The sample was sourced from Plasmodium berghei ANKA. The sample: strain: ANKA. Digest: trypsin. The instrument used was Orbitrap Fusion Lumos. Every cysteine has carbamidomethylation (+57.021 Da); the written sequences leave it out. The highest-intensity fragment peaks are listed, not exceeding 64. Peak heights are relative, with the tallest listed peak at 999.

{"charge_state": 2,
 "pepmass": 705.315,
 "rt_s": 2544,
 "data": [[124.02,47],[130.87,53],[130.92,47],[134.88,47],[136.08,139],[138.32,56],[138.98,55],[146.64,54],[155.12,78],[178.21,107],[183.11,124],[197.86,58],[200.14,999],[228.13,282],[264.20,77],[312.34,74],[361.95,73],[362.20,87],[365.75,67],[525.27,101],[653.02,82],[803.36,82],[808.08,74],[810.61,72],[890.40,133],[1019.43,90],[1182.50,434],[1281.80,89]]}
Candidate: NIYESYDYNTK
P(correct): 99%
Other possibilities: -
Molecular formula: C63H88N14O23
Calculated mass: 1408.6147 Da
Explained intensity: 64%
Backbone bonds with an ion: 6 of 10
Protein's organism: Plasmodium berghei
Precursor neutral mass: 1408.615 Da
Order taken from the database: N1-I2, Y6-D7, N9-K11
Matched peaks: {"immonium Y": 136.08, "a2": 200.14, "b2": 228.13, "y3": 362.20, "y4": 525.27, "y6": 803.36, "y7": 890.40, "y8": 1019.43, "y9": 1182.50}